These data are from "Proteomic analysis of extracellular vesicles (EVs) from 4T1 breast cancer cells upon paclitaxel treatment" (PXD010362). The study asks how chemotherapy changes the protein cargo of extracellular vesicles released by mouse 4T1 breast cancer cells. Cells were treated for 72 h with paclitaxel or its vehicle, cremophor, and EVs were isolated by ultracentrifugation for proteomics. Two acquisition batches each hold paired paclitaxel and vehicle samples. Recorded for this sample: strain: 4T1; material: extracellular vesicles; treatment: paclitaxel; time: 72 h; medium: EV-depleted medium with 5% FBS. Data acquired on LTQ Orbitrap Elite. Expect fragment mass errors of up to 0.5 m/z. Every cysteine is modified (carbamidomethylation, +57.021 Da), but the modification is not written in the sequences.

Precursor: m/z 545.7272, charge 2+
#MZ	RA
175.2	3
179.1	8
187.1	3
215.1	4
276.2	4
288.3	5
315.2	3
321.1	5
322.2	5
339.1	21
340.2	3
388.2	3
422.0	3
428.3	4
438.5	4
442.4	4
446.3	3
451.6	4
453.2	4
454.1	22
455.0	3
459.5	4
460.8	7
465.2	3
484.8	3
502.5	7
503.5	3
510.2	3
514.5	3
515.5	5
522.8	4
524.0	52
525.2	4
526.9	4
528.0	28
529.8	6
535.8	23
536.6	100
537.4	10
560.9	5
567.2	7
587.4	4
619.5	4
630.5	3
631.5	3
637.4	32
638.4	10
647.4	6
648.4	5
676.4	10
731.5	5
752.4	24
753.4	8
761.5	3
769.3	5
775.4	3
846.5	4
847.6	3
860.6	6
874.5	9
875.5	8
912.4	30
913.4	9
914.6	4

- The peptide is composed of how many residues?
  9 amino acid residues.

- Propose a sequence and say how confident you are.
  AIHMALDCC
Estimated confidence: near certain

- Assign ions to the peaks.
  536.6 parent-H2O++, 637.4 b6, 912.4 b8, 752.4 b7, 454.1 y3, 339.1 y2, 638.4 b6 isotope, 913.4 b8 isotope, 179.1 y1, 753.4 b7 isotope, 567.2 y4, 321.1 y2-H2O, 322.2 b3, 769.3 y6, 453.2 b4, 455.0 y3 isotope

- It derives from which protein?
  CD9 antigen (Cd9, P40240), residues 143 to 151.